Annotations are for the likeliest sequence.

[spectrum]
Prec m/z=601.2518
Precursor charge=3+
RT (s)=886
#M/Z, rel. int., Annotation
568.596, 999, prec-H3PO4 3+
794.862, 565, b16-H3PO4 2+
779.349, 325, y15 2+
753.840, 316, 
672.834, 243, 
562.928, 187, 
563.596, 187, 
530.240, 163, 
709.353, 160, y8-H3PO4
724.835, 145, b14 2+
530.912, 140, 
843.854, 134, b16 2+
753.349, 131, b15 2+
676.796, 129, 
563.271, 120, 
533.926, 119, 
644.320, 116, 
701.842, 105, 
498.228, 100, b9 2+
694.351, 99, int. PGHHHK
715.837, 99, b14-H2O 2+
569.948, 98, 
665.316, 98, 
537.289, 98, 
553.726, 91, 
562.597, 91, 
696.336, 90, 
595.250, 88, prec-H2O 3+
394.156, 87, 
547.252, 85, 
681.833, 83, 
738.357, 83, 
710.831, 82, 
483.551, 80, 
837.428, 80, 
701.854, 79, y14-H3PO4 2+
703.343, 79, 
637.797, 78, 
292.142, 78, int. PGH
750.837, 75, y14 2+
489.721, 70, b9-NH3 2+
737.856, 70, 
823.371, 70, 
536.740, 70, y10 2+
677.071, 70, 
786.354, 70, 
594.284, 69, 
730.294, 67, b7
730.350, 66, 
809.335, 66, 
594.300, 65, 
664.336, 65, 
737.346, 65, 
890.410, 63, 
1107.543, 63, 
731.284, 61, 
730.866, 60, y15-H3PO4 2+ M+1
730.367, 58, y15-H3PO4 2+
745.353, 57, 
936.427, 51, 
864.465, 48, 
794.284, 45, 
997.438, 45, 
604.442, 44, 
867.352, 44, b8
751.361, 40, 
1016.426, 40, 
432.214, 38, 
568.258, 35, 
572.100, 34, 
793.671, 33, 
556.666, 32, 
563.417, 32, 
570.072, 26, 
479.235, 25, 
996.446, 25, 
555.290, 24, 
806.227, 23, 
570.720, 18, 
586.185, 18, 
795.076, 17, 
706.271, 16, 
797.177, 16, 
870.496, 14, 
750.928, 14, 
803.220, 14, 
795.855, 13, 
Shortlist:
* DEGPGHHHKPGLGEGT[+79.9663]P, 99%
Modified residues: phosphorylation on T16; Calculated monoisotopic mass: 1800.7581 Da; Taxon: Homo sapiens; Termini: one end was not made by the enzyme

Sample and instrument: Sample origin: Homo sapiens. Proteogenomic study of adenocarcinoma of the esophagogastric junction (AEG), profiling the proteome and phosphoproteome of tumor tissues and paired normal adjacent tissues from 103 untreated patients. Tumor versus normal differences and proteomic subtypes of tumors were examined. Proteolytic enzyme: trypsin. Source instrument: autoflex.